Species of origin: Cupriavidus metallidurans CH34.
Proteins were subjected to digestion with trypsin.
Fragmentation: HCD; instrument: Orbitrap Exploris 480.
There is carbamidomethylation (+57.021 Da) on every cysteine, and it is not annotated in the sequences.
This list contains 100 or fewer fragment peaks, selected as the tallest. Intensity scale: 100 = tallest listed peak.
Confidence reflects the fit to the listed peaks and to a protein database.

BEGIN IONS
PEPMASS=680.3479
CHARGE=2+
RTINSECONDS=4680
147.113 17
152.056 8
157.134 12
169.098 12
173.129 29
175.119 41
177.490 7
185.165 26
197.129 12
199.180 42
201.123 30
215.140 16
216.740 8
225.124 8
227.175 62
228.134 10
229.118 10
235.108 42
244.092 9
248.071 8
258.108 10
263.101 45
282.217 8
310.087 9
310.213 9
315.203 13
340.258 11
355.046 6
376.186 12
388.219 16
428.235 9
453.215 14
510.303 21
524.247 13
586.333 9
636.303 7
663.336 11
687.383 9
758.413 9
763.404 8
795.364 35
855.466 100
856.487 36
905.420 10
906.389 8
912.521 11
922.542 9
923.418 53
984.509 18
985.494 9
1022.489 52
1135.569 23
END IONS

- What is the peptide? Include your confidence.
  DFIEPATSGLGPR, probability 99%

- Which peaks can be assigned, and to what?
  y9 at 855.47, b2 at 263.10, a2 at 235.11, y1 at 175.12, y10 at 984.51, b3 at 376.19, internal GLG at 228.13, y8 at 758.41, y7 at 687.38, y6 at 586.33, y9++ at 428.24

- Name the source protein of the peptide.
  DUF72 domain-containing protein (Rmet_2644, Q1LK05), residues 166 to 178.

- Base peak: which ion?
  You are looking at y9 at m/z 855.466, which corresponds to the last 9 residues (PATSGLGPR), charge 1+.